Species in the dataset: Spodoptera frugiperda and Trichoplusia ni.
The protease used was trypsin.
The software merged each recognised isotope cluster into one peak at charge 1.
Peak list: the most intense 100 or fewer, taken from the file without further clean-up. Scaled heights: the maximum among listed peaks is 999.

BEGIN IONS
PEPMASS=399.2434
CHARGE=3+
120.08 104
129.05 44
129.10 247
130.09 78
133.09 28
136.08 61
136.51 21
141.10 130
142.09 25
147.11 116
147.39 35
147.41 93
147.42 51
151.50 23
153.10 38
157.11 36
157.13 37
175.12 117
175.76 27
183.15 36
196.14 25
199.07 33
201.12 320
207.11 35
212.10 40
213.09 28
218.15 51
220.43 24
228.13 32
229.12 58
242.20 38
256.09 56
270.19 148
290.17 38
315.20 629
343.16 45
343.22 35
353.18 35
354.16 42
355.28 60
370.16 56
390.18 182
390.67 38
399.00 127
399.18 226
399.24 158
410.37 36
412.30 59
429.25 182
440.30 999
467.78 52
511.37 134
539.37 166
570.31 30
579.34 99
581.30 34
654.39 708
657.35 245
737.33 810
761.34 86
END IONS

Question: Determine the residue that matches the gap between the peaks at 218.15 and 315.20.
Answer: Taking the difference yields 97.05, in agreement with proline (P), residue mass 97.05.

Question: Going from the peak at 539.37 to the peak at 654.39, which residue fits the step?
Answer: A difference of 115.02 is observed; it matches aspartate (D), residue mass 115.03.

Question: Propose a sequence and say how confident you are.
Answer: RIIGVDINPAK [99%]

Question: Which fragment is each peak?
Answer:
147.11 → y(1)
218.15 → y(2)
315.20 → y(3)
429.25 → y(4)
657.35 → y(6)
270.19 → b(2)
440.30 → b(4)
539.37 → b(5)
654.39 → b(6)
129.10 → y(1)-H2O
130.09 → y(1)-NH3
201.12 → y(2)-NH3
242.20 → a(2)
355.28 → a(3)
412.30 → a(4)
511.37 → a(5)
212.10 → int(NP)
228.13 → int(IN)
229.12 → int(DI)
343.16 → int(DIN)

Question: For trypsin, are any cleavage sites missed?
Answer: No cut occurred after R1, so the count is 1.

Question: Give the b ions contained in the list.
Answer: b2, b4, b5 and b6.